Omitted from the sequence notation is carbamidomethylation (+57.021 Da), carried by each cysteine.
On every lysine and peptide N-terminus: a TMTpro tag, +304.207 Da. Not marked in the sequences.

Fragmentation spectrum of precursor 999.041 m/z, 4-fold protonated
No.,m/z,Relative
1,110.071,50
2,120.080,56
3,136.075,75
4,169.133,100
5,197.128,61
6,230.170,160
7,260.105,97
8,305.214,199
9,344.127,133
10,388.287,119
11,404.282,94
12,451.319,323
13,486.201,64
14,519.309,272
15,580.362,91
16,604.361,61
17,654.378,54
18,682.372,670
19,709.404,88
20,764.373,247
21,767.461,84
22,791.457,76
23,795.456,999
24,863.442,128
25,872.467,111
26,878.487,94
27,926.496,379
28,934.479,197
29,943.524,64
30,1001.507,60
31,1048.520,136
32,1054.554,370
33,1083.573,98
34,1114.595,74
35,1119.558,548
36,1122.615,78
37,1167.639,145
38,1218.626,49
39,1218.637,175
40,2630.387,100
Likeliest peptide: VDYIMQLPVPMDAALNKEELLEYEEK
Estimated confidence: 99%
PTMs: only the fixed ones
Theoretical neutral mass: 3992.1348 Da
Matched intensity: 67%
Bonds covered: 14 of 25
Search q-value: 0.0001
Source protein: Ubiquitin carboxyl-terminal hydrolase 5 (Usp5, P56399)
Position in protein: 483-508
Precursor neutral mass: 3992.135 Da
Interpreted peaks: 136.075 immonium Y; 169.133 int. PV-CO; 197.128 int. PV; 260.105 int. MQ; 305.214 cleaved tag; 344.127 int. PMD; 404.282 b1+; 451.319 y1+; 486.201 int. PMDAA; 519.309 b2+; 580.362 y2+; 654.378 a3+; 682.372 b3+; 709.404 y3+; 767.461 a4+; 795.456 b4+; 872.467 y4+; 926.496 b5+; 1001.507 y5+; 1054.554 b6+; 1114.595 y6+; 1167.639 b7+; 2630.387 y17+

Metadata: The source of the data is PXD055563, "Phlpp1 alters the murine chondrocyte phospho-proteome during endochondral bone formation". Organism: Mus musculus. The sample: material: chondrocytes; extract: total protein (unenriched); fraction: 08. The protein sample was treated with trypsin for digestion. What were the spectra measured on? Orbitrap Fusion Lumos.